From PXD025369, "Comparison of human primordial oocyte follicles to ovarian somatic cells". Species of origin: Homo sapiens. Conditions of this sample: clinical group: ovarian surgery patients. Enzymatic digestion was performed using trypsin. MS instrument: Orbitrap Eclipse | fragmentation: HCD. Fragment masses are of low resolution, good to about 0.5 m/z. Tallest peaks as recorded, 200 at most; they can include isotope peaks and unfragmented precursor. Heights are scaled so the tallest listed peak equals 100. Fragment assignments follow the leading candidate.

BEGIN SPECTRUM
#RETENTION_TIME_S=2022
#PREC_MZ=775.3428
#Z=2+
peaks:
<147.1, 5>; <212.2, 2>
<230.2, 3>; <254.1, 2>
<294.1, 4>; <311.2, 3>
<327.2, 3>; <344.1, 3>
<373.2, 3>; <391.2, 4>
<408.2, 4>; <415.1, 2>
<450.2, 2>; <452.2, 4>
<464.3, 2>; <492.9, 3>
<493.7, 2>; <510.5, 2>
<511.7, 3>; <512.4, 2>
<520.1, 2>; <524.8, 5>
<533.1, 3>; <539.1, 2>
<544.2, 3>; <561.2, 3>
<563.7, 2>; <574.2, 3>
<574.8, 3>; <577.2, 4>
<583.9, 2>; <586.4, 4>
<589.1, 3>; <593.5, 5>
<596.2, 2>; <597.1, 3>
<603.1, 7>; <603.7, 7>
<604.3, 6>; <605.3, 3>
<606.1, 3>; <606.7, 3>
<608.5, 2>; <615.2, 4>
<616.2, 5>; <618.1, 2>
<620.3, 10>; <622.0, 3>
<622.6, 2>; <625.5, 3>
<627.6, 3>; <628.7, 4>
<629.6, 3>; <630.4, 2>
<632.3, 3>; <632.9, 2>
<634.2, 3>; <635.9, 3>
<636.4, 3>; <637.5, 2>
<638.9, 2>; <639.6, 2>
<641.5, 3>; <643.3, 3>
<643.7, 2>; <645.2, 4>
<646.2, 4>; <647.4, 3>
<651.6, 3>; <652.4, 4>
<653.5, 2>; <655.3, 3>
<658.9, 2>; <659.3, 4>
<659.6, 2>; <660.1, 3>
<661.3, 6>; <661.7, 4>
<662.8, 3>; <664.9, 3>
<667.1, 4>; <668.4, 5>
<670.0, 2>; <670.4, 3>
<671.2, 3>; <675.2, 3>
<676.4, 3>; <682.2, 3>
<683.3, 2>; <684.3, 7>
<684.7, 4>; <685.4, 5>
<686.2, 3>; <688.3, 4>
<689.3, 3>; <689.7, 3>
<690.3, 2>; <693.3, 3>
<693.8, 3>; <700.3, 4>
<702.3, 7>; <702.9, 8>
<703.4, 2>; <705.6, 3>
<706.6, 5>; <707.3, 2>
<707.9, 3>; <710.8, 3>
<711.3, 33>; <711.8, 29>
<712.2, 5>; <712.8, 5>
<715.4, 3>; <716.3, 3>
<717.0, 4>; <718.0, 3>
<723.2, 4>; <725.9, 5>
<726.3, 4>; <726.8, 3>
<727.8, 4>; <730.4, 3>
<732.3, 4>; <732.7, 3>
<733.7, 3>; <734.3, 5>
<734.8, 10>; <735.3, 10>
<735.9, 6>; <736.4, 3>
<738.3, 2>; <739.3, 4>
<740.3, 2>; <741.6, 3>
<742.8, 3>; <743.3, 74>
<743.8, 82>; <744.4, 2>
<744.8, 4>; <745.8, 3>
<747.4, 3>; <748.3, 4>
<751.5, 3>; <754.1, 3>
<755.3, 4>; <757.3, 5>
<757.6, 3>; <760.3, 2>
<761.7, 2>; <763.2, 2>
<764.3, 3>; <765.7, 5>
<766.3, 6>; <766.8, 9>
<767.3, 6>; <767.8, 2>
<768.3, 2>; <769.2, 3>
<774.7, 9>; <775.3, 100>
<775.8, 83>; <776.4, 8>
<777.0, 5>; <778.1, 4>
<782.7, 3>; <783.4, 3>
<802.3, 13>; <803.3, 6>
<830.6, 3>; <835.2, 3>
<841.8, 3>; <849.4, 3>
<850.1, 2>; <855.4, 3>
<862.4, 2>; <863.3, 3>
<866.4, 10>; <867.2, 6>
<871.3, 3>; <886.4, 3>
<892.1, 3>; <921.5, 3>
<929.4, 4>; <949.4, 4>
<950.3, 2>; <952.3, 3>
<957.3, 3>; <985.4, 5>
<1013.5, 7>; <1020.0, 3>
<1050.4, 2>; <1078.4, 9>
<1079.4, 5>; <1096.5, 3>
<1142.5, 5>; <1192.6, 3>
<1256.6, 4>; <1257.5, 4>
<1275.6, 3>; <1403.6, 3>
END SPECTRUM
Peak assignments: 147.1 [y1+], 294.1 [y2+], 408.2 [y3+], 684.3 [y5+], 866.4 [b8+], 1013.5 [b9+], 1142.5 [b10+], 1256.6 [b11+], 1403.6 [b12+], 702.3 [b12++], 620.3 [b11-NH3++ or b11-H2O++], 867.2 [b8+ 13C], 1257.5 [b11+ 13C]
Best match: RM(ox)AGTAFDFENM(ox)K
Certainty: fairly confident
Precursor error: +0.6 ppm; Cleavages seen: 5 of 12; Organism: Homo sapiens